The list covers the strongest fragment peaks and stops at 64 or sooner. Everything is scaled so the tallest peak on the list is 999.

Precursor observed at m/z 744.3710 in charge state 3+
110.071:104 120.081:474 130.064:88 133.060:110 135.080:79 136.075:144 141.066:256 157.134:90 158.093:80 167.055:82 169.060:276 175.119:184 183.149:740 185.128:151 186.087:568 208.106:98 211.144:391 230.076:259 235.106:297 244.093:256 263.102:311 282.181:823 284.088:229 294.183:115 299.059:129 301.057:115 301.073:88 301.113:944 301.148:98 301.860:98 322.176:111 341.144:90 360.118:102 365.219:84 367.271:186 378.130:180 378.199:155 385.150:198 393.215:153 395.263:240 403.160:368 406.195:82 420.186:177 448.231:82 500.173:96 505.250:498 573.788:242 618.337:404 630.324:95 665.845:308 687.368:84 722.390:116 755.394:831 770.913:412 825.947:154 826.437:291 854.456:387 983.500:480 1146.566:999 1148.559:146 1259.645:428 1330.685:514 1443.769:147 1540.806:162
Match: ANDFDQPIAIYEVHLGSWR (firm)
Elemental formula: C102H147N27O30
Error: +4.7 ppm
Bond coverage: 14 of 18
Order not fixed by the main ion series: A1-N2, F4-Q6, S17-W18
Ions assigned: 110.071 is imm H, 120.081 is imm F, 136.075 is imm Y, 157.134 is int(IA-CO), 158.093 is a2, 169.060 is b2-NH3, 175.119 is y1, 183.149 is int(PI-CO), 185.128 is int(IA), 186.087 is b2, 211.144 is int(PI), 230.076 is int(ND), 235.106 is int(DF-CO), 244.093 is int(DQ), 263.102 is int(DF), 282.181 is int(PIA), 284.088 is b3-NH3, 301.113 is b3, 341.144 is int(DQP), 378.130 is int(DFD), 378.199 is y6(2+), 395.263 is int(PIAI), 406.195 is int(IYE), 448.231 is y3, 505.250 is y4, 573.788 is y9(2+), 618.337 is y5, 630.324 is y10(2+), 665.845 is y11(2+), 687.368 is int(PIAIYE), 722.390 is y12(2+), 755.394 is y6, 770.913 is y13(2+), 825.947 is y14-H2O(2+), 826.437 is y14-NH3(2+), 854.456 is y7, 983.500 is y8, 1146.566 is y9, 1259.645 is y10, 1330.685 is y11, 1443.769 is y12, 1540.806 is y13

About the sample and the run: For digestion, trypsin was used. Acquisition: HCD on Q Exactive.